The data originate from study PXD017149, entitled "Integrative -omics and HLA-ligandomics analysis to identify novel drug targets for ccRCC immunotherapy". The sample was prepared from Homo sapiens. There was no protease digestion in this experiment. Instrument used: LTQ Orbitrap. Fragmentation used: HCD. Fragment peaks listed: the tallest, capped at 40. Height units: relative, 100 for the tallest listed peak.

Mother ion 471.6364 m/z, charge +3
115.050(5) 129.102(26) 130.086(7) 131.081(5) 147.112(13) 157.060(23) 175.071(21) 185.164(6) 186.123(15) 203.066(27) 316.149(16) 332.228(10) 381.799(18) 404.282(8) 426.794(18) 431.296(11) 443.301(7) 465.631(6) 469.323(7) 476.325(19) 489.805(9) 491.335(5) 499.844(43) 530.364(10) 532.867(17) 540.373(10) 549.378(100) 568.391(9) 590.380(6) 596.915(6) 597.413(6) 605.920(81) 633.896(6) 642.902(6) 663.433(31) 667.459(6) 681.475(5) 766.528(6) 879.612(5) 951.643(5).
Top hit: SDIVIRAKVVGKK
Match confidence: very high
Mods: none | Monoisotopic mass: 1411.8875 Da | Precursor error: -0.1 ppm | Backbone bonds with an ion: 9 of 12 | Source protein: Metalloproteinase inhibitor 3 (TIMP3, P35625) | Protein's organism: Homo sapiens | Neutral mass: 1411.887 Da | Residues whose order the peaks leave open: R6-K8, G11-K12
Fragment ions:
147.112,y1 +K
332.228,y3 +GK
431.296,y4 +V
530.364,y5 +V
443.301,y8^2+ +RAK
499.844,y9^2+ +I
549.378,y10^2+ +V
605.920,y11^2+ +I
404.282,y11^3+
663.433,y12^2+ +D
203.066,b2 +SD
316.149,b3 +I
633.896,b12^2+
129.102,y1-H2O
130.086,y1-NH3
491.335,y9-NH3^2+
175.071,a2
465.631,precursor-H2O^3+
186.123,int GK
469.323,int IRAK